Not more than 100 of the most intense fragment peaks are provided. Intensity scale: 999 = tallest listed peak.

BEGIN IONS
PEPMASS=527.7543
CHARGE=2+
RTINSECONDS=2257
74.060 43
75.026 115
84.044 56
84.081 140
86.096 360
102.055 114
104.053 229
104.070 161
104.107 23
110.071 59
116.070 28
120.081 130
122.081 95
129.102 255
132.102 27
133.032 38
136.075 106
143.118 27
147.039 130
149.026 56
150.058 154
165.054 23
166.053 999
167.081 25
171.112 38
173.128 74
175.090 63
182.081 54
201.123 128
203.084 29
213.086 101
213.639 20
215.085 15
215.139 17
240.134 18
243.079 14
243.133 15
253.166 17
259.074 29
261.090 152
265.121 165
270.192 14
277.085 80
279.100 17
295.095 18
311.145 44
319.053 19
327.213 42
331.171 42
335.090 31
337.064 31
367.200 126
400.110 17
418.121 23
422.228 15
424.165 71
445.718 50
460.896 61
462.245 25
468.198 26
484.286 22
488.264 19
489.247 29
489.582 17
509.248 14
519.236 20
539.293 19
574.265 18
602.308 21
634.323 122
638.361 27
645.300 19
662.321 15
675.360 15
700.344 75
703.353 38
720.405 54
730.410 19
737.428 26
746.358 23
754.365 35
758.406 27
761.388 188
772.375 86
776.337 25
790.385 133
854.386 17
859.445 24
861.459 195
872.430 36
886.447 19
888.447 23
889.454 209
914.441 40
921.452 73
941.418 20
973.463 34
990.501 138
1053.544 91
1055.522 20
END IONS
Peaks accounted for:
166.053  y(1)
265.121  y(2)
854.386  y(7)
941.418  y(8)
201.123  b(2)
488.264  b(4)
602.308  b(5)
703.353  b(6)
790.385  b(7)
889.454  b(8)
102.055  y(1)-CH4SO
772.375  b(7)-H2O
872.430  b(8)-NH3
173.128  a(2)
675.360  a(6)
861.459  a(8)
519.236  parent-NH3++
74.060  immonium T
86.096  immonium L/I
104.053  immonium M
Proposed peptide: LSMRNTSVM[Oxidation] 0.99
Modifications: oxidation on M9 | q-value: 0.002 | Protein match: BCL2/adenovirus E1B 19 kDa protein-interacting protein 3 (BNIP3, Q12983) | Location: 143-151 | Organism: Homo sapiens | Measured neutral mass: 1053.494 Da | Residues whose order the peaks leave open: M3-R4

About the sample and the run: Species in the dataset: Homo sapiens and Human immunodeficiency virus 1. Conditions of this sample: strain: CD4.221-C*12:02; material: B lymphoblastoid cells; treatment: HIV-1 NL4-3 infection; genotype: virus wild type; time: 3 days post infection; extract: HLA class I peptides (W6/32 immunoprecipitation); fraction: even fraction pool. These peptides were analyzed without prior protease digestion. The spectra were recorded on Q Exactive HF.